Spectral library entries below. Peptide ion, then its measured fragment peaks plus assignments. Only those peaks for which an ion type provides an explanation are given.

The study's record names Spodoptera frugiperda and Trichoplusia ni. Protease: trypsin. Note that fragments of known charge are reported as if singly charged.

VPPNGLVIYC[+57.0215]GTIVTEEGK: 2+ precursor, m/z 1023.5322
129.102,"21" = y1-H2O
130.086,"9" = y1-NH3
136.076,"26" = imm Y
147.113,"15" = y1
169.134,"64" = a2
186.124,"11" = y2-H2O
197.129,"39" = b2
204.134,"32" = y2
249.160,"27" = int. IY-CO
269.125,"12" = int. PNG
277.155,"22" = int. IY
309.156,"13" = int. PPN
315.166,"21" = y3-H2O
333.177,"24" = y3
366.179,"11" = int. PPNG
382.208,"15" = int. PNGL
462.221,"16" = y4
479.262,"33" = int. PPNGL
481.278,"11" = int. PNGLV
550.335,"20" = a6
563.268,"45" = y5
578.330,"50" = b6
662.333,"30" = y6
677.403,"12" = b7
933.490,"14" = y9
1093.521,"18" = y10
1256.584,"33" = y11
1369.668,"30" = y12
1468.738,"19" = y13
1849.936,"21" = y17
1928.984,"12" = y18-H2O
1946.988,"100" = y18
Estimated confidence: high

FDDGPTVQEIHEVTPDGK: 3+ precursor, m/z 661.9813
110.072,"7" = imm H
120.081,"100" = imm F
129.102,"13" = y1-H2O
130.086,"7" = y1-NH3
147.113,"11" = y1
186.123,"4" = y2-H2O
204.134,"23" = y2
235.108,"16" = a2
238.119,"3" = int. GPT-H2O
256.129,"4" = int. GPT
263.103,"13" = b2
319.161,"3" = y3
378.129,"4" = b3
398.203,"4" = y4-H2O
416.214,"19" = y4
517.262,"10" = y5
745.373,"4" = y7
882.431,"10" = y8
1235.598,"5" = y11-NH3
1252.614,"6" = y11
1549.785,"4" = y14
Estimated confidence: high